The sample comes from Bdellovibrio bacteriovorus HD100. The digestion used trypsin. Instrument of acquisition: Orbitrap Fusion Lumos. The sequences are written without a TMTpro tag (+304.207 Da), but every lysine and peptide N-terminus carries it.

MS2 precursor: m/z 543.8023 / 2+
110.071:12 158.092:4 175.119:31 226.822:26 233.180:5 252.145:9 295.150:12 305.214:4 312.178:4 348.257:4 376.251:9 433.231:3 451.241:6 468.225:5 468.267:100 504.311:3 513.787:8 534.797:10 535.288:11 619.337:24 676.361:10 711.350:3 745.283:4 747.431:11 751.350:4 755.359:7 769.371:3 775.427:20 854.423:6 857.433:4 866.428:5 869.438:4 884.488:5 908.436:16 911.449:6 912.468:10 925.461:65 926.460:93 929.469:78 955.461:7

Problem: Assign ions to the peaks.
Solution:
imm. H: 110.071
y1-17: 158.092
y1: 175.119
y2-17: 295.150
intact tag: 305.214
y2: 312.178
a1: 348.257
b1: 376.251
y4-17: 451.241
y4: 468.267
b3: 504.311
parent-18^2: 534.797
parent-17^2: 535.288
b4: 619.337
b5: 676.361
y7: 711.350
a6: 747.431
b6: 775.427

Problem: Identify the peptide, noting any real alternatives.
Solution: AGADGVHR (99%)

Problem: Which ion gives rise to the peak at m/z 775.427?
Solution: The peak at m/z 775.427 comes from b6, that is, the first 6 residues (AGADGV), charge 1+.

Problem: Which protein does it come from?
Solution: Lipoprotein (Bd2239, Q6MKY7), residues 29 to 36.

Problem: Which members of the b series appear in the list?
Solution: b1, b3, b4, b5 and b6.

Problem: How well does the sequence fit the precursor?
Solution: Calculation gives m/z 543.8024, hence an error of -0.2 ppm.